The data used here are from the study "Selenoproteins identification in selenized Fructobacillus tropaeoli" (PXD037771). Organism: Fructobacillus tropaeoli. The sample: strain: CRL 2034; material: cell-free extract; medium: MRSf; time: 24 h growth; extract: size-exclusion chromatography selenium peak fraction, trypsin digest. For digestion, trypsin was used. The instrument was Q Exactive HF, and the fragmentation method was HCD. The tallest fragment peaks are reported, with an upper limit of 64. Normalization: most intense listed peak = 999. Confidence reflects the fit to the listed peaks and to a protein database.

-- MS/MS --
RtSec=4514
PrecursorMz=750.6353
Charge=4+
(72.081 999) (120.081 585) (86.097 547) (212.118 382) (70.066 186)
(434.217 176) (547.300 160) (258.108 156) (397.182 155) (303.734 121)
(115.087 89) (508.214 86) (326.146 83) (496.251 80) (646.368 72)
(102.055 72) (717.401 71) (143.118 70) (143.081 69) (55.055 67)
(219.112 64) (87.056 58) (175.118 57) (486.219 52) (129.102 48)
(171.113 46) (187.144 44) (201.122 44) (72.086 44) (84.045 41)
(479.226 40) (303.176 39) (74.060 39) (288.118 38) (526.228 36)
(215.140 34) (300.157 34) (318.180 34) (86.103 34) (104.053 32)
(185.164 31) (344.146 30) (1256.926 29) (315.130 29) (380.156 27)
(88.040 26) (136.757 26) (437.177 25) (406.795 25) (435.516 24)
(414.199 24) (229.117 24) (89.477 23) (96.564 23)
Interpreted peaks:
175.12 → y1 +R
303.18 → y2 +Q
434.22 → y3 +M
547.30 → y4 +L
646.37 → y5 +V
717.40 → y6 +A
143.08 → b2 +AA
258.11 → b3 +D
486.22 → b5 +LD
115.09 → a2
143.12 → internal AV-CO
171.11 → internal AV
187.14 → internal IT-CO
201.12 → internal DL-CO
215.14 → internal IT
219.11 → internal FA
229.12 → internal DL
288.12 → internal TDA
300.16 → internal ADL
315.13 → internal NEA
318.18 → internal AVF
326.15 → internal PNN
344.15 → internal DLD
397.18 → internal PNNA
414.20 → internal NEAV
496.25 → internal PNNAV
70.07 → immonium P
72.08 → immonium V
74.06 → immonium T
84.05 → immonium E-H2O
86.10 → immonium L/I
87.06 → immonium N
88.04 → immonium D
102.06 → immonium E
104.05 → immonium M
120.08 → immonium F
Likeliest peptide: AADLDLNEAVFAVEPNNAVITDAVLMQR
How sure: 0.90
Not ruled out: nothing close
Modifications: none; Backbone bonds with an ion: 9 of 27; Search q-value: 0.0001; Protein: Large ribosomal subunit protein uL4 (rplD, A0A3F3H028); Position in protein: 14-41; Species: Fructobacillus tropaeoli; Neutral mass: 2998.512 Da